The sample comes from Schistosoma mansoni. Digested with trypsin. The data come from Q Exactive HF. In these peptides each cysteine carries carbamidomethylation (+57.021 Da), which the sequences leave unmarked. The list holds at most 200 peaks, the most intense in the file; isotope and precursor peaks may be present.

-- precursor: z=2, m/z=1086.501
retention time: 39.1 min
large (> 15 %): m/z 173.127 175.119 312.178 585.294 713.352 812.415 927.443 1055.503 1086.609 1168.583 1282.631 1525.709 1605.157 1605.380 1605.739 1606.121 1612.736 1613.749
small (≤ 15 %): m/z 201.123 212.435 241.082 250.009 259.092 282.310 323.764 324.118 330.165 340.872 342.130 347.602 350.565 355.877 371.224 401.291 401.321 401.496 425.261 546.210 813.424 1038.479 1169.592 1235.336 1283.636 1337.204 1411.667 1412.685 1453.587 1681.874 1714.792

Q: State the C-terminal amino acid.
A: The residue is arginine (R).

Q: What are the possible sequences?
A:
  SIEETSNENIQDVQCIHR	very high, 99%

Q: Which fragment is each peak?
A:
- y1, 175.119
- y2, 312.178
- y3, 425.261
- y4, 585.294
- y5, 713.352
- y6, 812.415
- y7, 927.443
- y8, 1055.503
- y9, 1168.583
- y10, 1282.631
- y11, 1411.667
- y12, 1525.709
- y13, 1612.736
- b2, 201.123
- b3, 330.165
- y8-NH3, 1038.479
- a2, 173.127
- EE-H2O internal, 241.082
- EE internal, 259.092
- y6 M+1, 813.424
- y9 M+1, 1169.592
- y10 M+1, 1283.636
- y13 M+1, 1613.749

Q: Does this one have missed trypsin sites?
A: Missed sites: 0.

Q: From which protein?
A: Erythrocyte membrane protein, putative (A0A5K4F7L8), residues 1195 to 1212.